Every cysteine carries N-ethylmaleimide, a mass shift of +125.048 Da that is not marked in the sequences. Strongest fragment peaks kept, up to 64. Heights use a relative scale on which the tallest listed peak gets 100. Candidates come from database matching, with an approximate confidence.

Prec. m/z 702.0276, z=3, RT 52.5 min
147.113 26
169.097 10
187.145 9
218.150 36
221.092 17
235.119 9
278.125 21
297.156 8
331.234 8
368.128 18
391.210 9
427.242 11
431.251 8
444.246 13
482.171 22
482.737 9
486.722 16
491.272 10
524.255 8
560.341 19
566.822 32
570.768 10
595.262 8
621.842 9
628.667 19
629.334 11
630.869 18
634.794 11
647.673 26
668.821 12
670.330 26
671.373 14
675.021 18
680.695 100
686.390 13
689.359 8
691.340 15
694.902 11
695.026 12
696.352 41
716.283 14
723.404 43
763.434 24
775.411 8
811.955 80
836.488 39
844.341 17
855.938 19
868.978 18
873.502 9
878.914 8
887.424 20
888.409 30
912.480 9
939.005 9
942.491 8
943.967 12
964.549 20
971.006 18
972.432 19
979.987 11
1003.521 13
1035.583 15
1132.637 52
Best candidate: YGM(ox)NPHQKPAQLYTQLAK
ID confidence: 99%
Mods: oxidation on M3 | Formula: C94H146N26O27S | Intensity explained: 75% | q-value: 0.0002 | Protein's organism: Drosophila melanogaster | Precursor neutral mass: 2103.061 Da | Order taken from the database: T14-Q15
Peak annotations: 680.695: precursor-CH4SO+++, 811.955: y14++, 1132.637: y10+, 723.404: y6+, 696.352: precursor-NH3+++, 836.488: y7+, 218.150: y2+, 566.822: y10++, 147.113: y1+, 647.673: y17+++, 763.434: y13++, 482.171: b4+, 964.549: y8+, 887.424: b15++, 628.667: y16+++, 560.341: y5+, 972.432: b8+, 630.869: y11++, 368.128: b3+, 868.978: y15++, 971.006: y17++, 221.092: b2+, 844.341: b7+, 486.722: b8++, 1035.583: y9+, 691.340: b12++, 716.283: b6+, 686.390: y12-NH3++, 943.967: b16++, 694.902: y12++, 634.794: b11++, 570.768: b10++, 491.272: int. PHQK, 169.097: int. PA, 235.119: int. PH, 939.005: y17-CH4SO++, 878.914: b15-NH3++, 297.156: int. PAQ, 942.491: y16++, 331.234: y3+

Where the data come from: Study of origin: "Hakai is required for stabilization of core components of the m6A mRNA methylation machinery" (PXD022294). The sample was taken from Drosophila melanogaster. Conditions of this sample: strain: S2R+; material: cells; silac mix: Hakai knockdown (heavy) vs lacZ control knockdown (light), forward. The digesting enzyme was trypsin. The instrument was Q Exactive Plus, and the fragmentation method was HCD.